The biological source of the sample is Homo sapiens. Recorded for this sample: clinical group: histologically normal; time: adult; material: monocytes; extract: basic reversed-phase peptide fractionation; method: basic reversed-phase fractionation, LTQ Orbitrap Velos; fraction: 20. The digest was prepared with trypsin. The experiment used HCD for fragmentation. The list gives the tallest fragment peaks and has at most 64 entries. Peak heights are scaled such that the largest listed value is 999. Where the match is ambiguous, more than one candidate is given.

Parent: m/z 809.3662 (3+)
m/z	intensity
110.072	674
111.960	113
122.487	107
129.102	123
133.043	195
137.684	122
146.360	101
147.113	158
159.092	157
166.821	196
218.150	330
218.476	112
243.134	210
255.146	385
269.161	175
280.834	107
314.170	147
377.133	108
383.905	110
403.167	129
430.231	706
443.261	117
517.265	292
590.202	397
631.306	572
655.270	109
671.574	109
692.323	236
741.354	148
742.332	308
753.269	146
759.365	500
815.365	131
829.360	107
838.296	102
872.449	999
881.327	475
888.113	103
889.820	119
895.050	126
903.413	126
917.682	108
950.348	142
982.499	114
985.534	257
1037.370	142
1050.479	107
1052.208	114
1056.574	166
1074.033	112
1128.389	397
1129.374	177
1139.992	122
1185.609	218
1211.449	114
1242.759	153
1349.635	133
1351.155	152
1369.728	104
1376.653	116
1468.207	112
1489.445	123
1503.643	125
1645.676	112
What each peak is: y1+ (147.113) | y2+ (218.150) | y4+ (430.231) | y5+ (517.265) | y6+ (631.306) | y7+ (759.365) | y8+ (872.449) | y9+ (985.534) | y10+ (1056.574) | y11+ (1185.609) | b4+ (590.202) | b5+ (753.269) | b5++ (377.133) | b6+ (881.327) | b8+ (1128.389) | y1-H2O+ (129.102) | y7-H2O+ (741.354) | y7-NH3+ (742.332) | b7-H2O+ (950.348) | internal-LE (243.134) | internal-LEA (314.170) | internal-C[+57.0215]LE (403.167) | immonium H (110.072) | immonium C(cam) (133.043)
Candidate sequences:
#1 [+43.0058]-DMHYYQSC[+57.0215]LEAILQNSPDAK: very high
Elemental formula: C103H156N28O36S2
Calculated mass: 2425.0678 Da
Precursor error: +3.7 ppm
Backbone bonds with an ion: 14 of 19
Neutral mass: 2425.077 Da